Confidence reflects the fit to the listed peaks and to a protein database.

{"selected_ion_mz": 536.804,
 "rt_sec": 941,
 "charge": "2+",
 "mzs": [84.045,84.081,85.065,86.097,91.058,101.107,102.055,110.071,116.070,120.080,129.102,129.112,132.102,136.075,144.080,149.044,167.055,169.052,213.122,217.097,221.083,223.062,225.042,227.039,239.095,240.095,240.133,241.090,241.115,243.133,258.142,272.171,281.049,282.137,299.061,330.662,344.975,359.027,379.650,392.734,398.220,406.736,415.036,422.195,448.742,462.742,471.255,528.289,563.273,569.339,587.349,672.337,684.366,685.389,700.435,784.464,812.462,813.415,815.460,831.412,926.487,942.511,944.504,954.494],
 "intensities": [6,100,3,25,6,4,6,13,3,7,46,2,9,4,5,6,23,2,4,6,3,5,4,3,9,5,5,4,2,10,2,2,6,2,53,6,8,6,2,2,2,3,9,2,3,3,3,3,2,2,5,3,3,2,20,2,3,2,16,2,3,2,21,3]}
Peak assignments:
y1 +L: 132.102
y5: 587.349
y6 +I: 700.435
y7 +D: 815.460
y8 +E: 944.504
b2 +KE: 258.142
b7: 812.462
b7++: 406.736
b8++ +E: 471.255
y2-H2O: 243.133
y5-H2O: 569.339
y8-H2O: 926.487
b2-H2O: 240.133
b2-NH3: 241.115
b7-NH3++: 398.220
b8-NH3++: 462.742
a1: 101.107
a7: 784.464
p-NH3++: 528.289
imm(E-H2O): 84.045
imm(K-NH3): 84.081
imm(L/I): 86.097
imm(E): 102.055
imm(R): 129.112
Peptide candidates:
#1 KEDIRAVEL: firm
Modifications: none
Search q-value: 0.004
Protein: Myotubularin-related protein 11 (MTMR11, A4FU01)
Species: Homo sapiens
Observed mass: 1071.593 Da

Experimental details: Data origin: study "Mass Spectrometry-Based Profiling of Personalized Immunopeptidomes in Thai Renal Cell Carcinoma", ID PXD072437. Species sampled: Homo sapiens. No enzymatic digestion preceded the measurement of these peptides. Data were collected on Q Exactive HF.